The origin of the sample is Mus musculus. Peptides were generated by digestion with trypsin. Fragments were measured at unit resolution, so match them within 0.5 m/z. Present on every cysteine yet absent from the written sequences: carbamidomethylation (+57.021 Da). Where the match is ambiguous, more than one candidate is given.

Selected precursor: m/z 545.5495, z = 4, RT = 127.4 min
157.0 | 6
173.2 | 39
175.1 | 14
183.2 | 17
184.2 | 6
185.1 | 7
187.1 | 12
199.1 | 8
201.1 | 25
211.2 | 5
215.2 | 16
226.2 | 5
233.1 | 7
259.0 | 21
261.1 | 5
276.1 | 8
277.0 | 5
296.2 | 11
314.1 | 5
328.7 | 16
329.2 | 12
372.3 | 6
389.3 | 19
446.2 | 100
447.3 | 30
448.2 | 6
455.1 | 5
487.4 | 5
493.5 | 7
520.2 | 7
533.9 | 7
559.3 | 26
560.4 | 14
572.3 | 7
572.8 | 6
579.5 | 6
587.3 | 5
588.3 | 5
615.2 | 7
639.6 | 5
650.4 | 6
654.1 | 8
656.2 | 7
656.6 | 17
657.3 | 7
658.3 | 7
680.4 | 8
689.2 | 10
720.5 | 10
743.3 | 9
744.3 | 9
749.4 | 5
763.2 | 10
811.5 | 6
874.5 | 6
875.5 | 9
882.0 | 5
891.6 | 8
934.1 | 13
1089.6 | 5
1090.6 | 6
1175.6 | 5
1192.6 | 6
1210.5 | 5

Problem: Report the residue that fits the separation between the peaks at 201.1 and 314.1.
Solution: The interval measures 113.0 and matches leucine or isoleucine (L/I), residue mass 113.1.

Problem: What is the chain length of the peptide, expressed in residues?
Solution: 20 amino acid residues.

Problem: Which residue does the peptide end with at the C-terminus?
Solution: R (arginine).

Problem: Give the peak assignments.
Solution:
| m/z | ion |
|---|---|
| 175.1 | y1 +R |
| 276.1 | y2 +T |
| 389.3 | y3 +I |
| 446.2 | y4 +G |
| 559.3 | y5 +L |
| 328.7 | y6++ +P |
| 743.3 | y7 +S |
| 874.5 | y8 +M |
| 201.1 | b2 +LS |
| 314.1 | b3 +I |
| 1192.6 | b11 |
| 183.2 | b2-H2O |
| 296.2 | b3-H2O |
| 1175.6 | b11-NH3 |
| 173.2 | a2 |
| 656.6 | y12-H2O++ or y6 |
| 447.3 | y4 iso1 |

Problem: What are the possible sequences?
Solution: LSISGDYNLKTLMSPLGITR (almost certain)

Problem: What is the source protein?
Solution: Alpha-1-antitrypsin 1-2 (Serpina1b, P22599), residues 309 to 328.

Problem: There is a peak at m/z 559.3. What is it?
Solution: The ion observed at m/z 559.3 is y5. It represents the last 5 residues (LGITR), charge 1+.

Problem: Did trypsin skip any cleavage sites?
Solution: 1: after K10.